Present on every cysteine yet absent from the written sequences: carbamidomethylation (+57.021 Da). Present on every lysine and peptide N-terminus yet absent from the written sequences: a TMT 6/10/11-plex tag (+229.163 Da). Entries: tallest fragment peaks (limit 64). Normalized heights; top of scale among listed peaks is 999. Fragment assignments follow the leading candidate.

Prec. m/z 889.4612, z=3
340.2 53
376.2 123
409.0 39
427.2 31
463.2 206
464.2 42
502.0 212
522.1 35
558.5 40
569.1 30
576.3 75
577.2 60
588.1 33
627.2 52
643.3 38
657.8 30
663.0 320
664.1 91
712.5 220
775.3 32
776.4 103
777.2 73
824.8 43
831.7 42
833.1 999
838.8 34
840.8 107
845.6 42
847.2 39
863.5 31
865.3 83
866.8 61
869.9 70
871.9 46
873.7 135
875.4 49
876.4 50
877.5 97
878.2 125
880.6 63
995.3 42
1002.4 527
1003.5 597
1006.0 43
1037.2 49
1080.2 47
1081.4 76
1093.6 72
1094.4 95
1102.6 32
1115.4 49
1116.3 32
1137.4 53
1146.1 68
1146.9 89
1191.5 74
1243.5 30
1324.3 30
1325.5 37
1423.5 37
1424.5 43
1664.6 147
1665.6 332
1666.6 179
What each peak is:
mz,ion
833.1,b13^2
1002.4,y7 or b16^2
712.5,b11^2
502.0,y7^2
463.2,y2
1664.6,b13
376.2,y1
776.4,y5
576.3,y3
1093.6,b18-H2O^2
1146.1,b19^2
464.2,y2 isotope
1423.5,b11
1325.5,b11-H3PO4
1102.6,b18^2
1324.3,b10
1243.5,y9
569.1,b3
Best hit: ATS(ph)PSNNVDEVQIPEISLSK, 0.75; ATSPS(ph)NNVDEVQIPEISLSK, 0.10; AT(ph)SPSNNVDEVQIPEISLSK, 0.10
Organism: Mus musculus; Precursor neutral mass: 2665.362 Da

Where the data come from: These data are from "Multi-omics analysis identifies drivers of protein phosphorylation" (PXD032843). Species sampled: Mus musculus. Sample details: strain: Collaborative Cross strains (mixed in multiplex); material: liver; treatment: fasted 6 hours; extract: Fe-NTA phosphopeptide enrichment; multiplexed samples: male and female mice of 58 Collaborative Cross strains plus pooled reference. Proteolysis was carried out with trypsin. Fragmentation mode: CID. Low-resolution MS/MS; allow 0.5 m/z on fragment masses.